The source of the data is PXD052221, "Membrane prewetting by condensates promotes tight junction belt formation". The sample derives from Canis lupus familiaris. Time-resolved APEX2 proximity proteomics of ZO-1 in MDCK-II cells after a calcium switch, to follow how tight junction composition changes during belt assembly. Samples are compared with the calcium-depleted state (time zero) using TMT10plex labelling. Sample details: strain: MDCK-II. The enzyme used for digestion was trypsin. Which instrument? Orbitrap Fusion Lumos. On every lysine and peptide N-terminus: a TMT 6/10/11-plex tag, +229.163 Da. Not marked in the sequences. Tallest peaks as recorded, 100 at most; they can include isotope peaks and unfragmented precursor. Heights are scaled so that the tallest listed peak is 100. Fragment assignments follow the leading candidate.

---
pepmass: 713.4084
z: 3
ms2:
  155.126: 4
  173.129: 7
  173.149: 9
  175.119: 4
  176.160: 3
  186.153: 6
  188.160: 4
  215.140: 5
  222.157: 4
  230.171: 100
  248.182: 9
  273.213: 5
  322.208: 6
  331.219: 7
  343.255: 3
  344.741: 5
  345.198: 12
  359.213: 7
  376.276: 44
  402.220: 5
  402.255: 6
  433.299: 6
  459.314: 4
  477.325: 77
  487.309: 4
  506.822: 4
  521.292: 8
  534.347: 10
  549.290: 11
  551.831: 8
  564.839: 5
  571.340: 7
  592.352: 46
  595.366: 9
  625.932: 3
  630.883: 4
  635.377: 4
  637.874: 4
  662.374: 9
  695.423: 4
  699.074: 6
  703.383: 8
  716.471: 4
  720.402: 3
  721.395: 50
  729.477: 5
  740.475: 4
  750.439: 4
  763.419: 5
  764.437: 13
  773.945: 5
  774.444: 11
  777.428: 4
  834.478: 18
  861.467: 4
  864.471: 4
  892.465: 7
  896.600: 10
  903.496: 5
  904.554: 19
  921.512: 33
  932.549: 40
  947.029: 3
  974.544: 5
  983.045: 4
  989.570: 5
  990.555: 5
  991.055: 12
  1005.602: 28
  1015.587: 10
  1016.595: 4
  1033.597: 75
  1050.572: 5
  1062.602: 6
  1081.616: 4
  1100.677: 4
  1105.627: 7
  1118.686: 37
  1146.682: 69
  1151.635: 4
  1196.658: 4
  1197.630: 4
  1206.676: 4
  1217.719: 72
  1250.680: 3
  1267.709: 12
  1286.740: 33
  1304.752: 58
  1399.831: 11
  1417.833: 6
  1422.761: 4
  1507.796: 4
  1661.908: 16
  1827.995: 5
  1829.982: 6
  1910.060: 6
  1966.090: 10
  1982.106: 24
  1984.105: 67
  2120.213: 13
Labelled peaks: y1 at 376.276, y2 at 477.325, y3 at 592.352, y4 at 721.395, y5 at 834.478, y6 at 921.512, y8 at 1105.627, y9 at 1206.676, y11 at 1422.761, b1 at 359.213, b2 at 716.471, b3^2 at 402.255, b4 at 932.549, b5 at 1033.597, b6 at 1146.682, b7 at 1217.719, b8 at 1304.752, b9 at 1417.833, b10^2 at 773.945, b11 at 1661.908, y2-H2O at 459.314, y4-H2O at 703.383, y6-H2O at 903.496, y7-H2O at 974.544, b5-H2O at 1015.587, b6-H2O^2 at 564.839, b8-H2O at 1286.740, b9-H2O at 1399.831, a1 at 331.219, a4 at 904.554, a5 at 1005.602, a6 at 1118.686, int(TL) at 215.140, intact tag at 230.171, b5-H2O M+1 at 1016.595
Potential peptides: {"EKSETLASLEDTK": "secure"}
Modifications: only the fixed ones | Calculated mass: 2137.2087 Da | Cleavages seen: 12 of 12 | Protein's organism: Canis lupus | Observed mass: 2137.203 Da | Order not shown by the fragments: none